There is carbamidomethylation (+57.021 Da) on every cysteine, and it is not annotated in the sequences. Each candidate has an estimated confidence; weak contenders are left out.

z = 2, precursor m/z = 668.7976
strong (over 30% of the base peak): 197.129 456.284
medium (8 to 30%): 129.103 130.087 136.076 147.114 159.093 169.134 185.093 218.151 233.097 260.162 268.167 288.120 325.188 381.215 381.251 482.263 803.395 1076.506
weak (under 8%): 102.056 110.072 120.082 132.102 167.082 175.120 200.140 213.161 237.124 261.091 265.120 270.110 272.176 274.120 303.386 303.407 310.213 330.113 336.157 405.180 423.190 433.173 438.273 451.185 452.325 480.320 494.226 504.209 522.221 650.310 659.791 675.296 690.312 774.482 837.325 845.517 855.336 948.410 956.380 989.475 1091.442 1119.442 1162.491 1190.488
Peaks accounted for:
147.114 y1
218.151 y2
381.215 y3
482.263 y4
690.312 y6
803.395 y7
989.475 y8
1076.506 y9
261.091 b2
855.336 b7
956.380 b8
1119.442 b9
1190.488 b10
129.103 y1-H2O
130.087 y1-NH3
200.140 y2-H2O
330.113 b3-H2O
837.325 b7-H2O
102.056 a1
233.097 a2
1162.491 a10
659.791 precursor-H2O++
336.157 internal TYA
423.190 internal IAD[Cation:Na]T
136.076 Y immonium
159.093 W immonium
First choice: EMSWIADTYAK with a sodium ion in place of a proton (+21.982 Da) (unlocalised)
Estimated confidence: 0.90
Organism: Drosophila melanogaster; Precursor neutral mass: 1335.581 Da

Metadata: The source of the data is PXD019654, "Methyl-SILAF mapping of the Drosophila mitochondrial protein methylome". The specimen is from Drosophila melanogaster. The protease here was trypsin. The fragments were produced by HCD.